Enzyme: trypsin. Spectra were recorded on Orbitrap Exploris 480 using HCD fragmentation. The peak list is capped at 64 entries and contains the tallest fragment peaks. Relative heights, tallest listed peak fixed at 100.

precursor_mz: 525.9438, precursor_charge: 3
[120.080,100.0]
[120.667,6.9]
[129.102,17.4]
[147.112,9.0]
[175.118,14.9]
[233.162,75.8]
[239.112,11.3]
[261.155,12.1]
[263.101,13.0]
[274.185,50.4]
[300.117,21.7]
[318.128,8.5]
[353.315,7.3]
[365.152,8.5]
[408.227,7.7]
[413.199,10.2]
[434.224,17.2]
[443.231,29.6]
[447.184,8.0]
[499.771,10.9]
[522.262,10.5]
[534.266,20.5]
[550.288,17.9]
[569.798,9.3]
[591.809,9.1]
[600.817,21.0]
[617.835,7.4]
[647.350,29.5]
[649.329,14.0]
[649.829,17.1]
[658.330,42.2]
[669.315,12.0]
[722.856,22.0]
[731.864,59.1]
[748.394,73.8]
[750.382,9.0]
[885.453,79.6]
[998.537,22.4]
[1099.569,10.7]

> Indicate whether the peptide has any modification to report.
No, there is none to report.

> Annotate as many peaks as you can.
175.118 y1, 274.185 y2, 534.266 y4, 647.350 y5, 748.394 y6, 885.453 y7, 443.231 y7²⁺, 998.537 y8, 499.771 y8²⁺, 600.817 y10²⁺, 658.330 y11²⁺, 731.864 y12²⁺, 261.155 b2, 434.224 y7-H2O²⁺, 591.809 y10-H2O²⁺, 649.329 y11-H2O²⁺, 722.856 y12-H2O²⁺, 233.162 a2, 239.112 internal-HT, 263.101 internal-FD, 300.117 internal-DTT-H2O, 318.128 internal-DTT, 120.080 Imm-F, 649.829 y11-H2O²⁺ 13C

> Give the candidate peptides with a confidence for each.
IFDTTLHTLMEVR 0.99